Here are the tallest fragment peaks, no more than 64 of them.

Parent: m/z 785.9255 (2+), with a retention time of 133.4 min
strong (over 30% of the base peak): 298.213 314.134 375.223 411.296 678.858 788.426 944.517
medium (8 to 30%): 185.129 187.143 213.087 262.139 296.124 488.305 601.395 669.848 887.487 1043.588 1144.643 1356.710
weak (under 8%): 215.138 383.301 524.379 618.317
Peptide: ITPDTVGVGLTNEVR - 99%
Formula: C67H115N19O24
Monoisotopic mass: 1569.8362 Da
Cleavages seen: 7 of 14
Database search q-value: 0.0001
From protein: Arginine deiminase (arcA, Q88P52)
Residues: 94-108
Taxon: Pseudomonas putida
Neutral mass: 1569.836 Da
Ion assignments: 618.317 y5 | 788.426 y7 | 887.487 y8 | 944.517 y9 | 1043.588 y10 | 1144.643 y11 | 1356.710 y13 | 678.858 y13++ | 215.138 b2 | 669.848 y13-H2O++ | 187.143 a2 | 213.087 int(PD) | 296.124 int(TPD-H2O) | 314.134 int(TPD)

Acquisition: Biological source: Pseudomonas putida KT2440. Recorded for this sample: strain: PaW85 (KT2440 isogenic); material: whole cells; genotype: wild type; medium: M9 glucose + casamino acids; time: mid-log phase. The sample was digested using trypsin. For these measurements the instrument was LTQ Orbitrap XL.